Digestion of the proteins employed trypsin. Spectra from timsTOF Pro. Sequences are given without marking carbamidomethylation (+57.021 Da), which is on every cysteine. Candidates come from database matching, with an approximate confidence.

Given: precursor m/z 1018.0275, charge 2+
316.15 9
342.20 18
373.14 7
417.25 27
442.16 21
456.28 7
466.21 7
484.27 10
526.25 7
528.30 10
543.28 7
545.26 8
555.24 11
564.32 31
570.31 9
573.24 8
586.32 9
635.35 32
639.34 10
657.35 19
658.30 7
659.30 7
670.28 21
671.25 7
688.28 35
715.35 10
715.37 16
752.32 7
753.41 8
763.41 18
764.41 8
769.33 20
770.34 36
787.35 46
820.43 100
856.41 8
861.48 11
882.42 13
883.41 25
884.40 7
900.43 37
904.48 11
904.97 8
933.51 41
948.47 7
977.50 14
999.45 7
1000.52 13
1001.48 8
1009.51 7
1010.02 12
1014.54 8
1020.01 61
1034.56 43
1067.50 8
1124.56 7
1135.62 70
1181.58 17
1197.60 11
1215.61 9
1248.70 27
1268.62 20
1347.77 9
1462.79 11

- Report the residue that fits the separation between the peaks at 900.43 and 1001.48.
  The interval measures 101.05 and matches threonine (T), residue mass 101.05.

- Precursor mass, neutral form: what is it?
  It is 2034.040 Da, since (m/z − 1.00728) × 2 gives that value.

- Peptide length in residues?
  Residues: 18.

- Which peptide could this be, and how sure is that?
  ENESLDVITTIGQAFELR, 0.99

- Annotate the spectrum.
  417.25 y(3) +ELR, 564.32 y(4) +F, 635.35 y(5) +A, 763.41 y(6) +Q, 820.43 y(7) +G, 933.51 y(8) +I, 1034.56 y(9) +T, 1135.62 y(10) +T, 1248.70 y(11) +I, 1347.77 y(12) +V, 1462.79 y(13) +D, 373.14 b(3) +ENE, 688.28 b(6) +SLD, 787.35 b(7) +V, 900.43 b(8) +I, 1001.48 b(9) +T, 1215.61 b(11) +TI, 442.16 b(4)-H2O, 555.24 b(5)-H2O, 670.28 b(6)-H2O, 671.25 b(6)-NH3, 769.33 b(7)-H2O, 770.34 b(7)-NH3, 882.42 b(8)-H2O, 883.41 b(8)-NH3, 1197.60 b(11)-H2O, 1009.51 parent-NH3++, 316.15 internal SLD

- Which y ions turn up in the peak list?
  y3, y4, y5, y6, y7, y8, y9, y10, y11, y12 and y13.

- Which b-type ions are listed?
  b3, b6, b7, b8, b9 and b11.

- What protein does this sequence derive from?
  SHC-transforming protein 1 (EDS130_LOCUS6206, A0A813UWF7, Adineta ricciae), residues 164 to 181; number of other genes with the same peptide: 9.